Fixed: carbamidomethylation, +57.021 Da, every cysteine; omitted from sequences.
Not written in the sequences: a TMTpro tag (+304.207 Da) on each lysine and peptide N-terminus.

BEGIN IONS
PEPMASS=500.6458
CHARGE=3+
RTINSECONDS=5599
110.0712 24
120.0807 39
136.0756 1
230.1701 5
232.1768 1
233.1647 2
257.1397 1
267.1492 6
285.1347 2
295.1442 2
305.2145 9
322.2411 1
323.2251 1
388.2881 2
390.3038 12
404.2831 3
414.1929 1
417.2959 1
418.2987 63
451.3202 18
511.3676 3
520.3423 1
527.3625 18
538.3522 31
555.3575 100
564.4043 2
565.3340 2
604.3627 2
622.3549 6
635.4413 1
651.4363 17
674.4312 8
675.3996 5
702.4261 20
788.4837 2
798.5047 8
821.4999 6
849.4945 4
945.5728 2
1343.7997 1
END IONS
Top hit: IHFFLSK
Match probability: 0.99
PTMs: only the fixed ones
Error: -0.1 ppm
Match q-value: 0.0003
Source protein: Protein DEK (Dek, Q7TNV0)
Location: 98-104
Protein's organism: Mus musculus
Peak annotations: [(555.3575, "b2"), (418.2987, "b1"), (120.0807, "immonium F"), (538.3522, "y2"), (110.0712, "immonium H"), (702.4261, "b3"), (527.3625, "a2"), (451.3202, "y1"), (651.4363, "y3"), (390.3038, "a1"), (305.2145, "whole tag"), (798.5047, "y4"), (674.4312, "a3"), (821.4999, "a4"), (267.1492, "internal-FF-CO"), (849.4945, "b4"), (945.5728, "y5"), (295.1442, "internal-FF"), (285.1347, "internal-HF"), (257.1397, "internal-HF-CO"), (520.3423, "y2-H2O")]

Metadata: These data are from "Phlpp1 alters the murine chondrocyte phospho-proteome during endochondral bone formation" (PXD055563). The sample was prepared from Mus musculus. Conditions of this sample: material: chondrocytes; extract: total protein (unenriched); fraction: 07. The digestion used trypsin. Data were collected on Orbitrap Fusion Lumos.